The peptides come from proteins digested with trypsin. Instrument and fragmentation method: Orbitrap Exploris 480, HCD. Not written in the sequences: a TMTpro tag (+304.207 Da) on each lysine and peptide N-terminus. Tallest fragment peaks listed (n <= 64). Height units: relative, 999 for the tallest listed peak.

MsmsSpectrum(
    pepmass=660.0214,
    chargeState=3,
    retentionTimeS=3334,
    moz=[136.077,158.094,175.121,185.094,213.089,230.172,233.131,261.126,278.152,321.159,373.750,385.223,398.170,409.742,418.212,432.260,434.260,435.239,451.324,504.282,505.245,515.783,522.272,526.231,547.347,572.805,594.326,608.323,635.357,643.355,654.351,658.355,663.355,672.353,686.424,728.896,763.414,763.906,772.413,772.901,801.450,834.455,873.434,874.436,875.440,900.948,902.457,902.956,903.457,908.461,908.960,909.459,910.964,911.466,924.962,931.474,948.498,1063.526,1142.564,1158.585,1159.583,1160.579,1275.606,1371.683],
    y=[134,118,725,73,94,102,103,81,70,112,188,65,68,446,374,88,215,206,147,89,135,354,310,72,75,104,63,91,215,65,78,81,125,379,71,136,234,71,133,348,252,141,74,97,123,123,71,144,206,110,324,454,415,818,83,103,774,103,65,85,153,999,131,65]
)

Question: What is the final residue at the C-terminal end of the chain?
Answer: Arginine, written R.

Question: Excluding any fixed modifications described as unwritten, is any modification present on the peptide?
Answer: Negative.

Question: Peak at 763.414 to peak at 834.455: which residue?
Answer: Gap 71.041: alanine (A), residue mass 71.037.

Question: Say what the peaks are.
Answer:
| m/z | ion |
|---|---|
| 175.121 | y1 |
| 435.239 | y3 |
| 522.272 | y4 |
| 635.357 | y5 |
| 763.414 | y6 |
| 834.455 | y7 |
| 948.498 | y8 |
| 1063.526 | y9 |
| 1160.579 | y10 |
| 1275.606 | y11 |
| 772.901 | y13^2 |
| 434.260 | b1 |
| 547.347 | b2 |
| 409.742 | b4^2 |
| 515.783 | b6^2 |
| 572.805 | b7^2 |
| 608.323 | b8^2 |
| 672.353 | b9^2 |
| 728.896 | b10^2 |
| 772.413 | b11^2 |
| 158.094 | y1-17 |
| 321.159 | y2-17 |
| 418.212 | y3-17 |
| 505.245 | y4-17 |
| 931.474 | y8-17 |
| 1142.564 | y10-18 |
| 686.424 | b3-17 |
| 801.450 | b4-17 |
| 663.355 | b9-18^2 |
| 763.906 | b11-17^2 |
| 654.351 | p-17^3 |
| 185.094 | SP internal |
| 213.089 | DP internal |
| 233.131 | PY-28 internal |
| 261.126 | PY internal |
| 385.223 | LRD internal |
| 398.170 | PDNA internal |
| 526.231 | PDNAQ internal |
| 136.077 | imm(Y) |

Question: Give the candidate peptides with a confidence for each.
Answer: ELRDPDNAQISPYR, probability 99%